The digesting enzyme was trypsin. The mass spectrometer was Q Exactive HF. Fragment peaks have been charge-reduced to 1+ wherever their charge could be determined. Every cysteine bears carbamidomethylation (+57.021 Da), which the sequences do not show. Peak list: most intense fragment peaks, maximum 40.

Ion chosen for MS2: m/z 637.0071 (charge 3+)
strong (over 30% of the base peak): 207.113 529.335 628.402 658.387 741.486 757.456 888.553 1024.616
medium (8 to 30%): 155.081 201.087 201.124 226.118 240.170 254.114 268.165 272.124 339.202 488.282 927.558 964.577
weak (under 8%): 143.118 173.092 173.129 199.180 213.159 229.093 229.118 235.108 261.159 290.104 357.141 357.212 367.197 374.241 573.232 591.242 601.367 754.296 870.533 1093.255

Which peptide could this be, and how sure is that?
AYDGTTYLPGIVGLNNIK
Confidence: confident

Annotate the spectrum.
y6 658.387; y10 1024.616; y7 757.456; a2 207.113; PG internal 155.081; LPG internal 268.165; y9 927.558; y4 488.282; y5 601.367; y3 374.241; NN internal 229.093; y3-NH3 357.212; b2 235.108; IV internal 213.159; y8 870.533; b6-H2O 591.242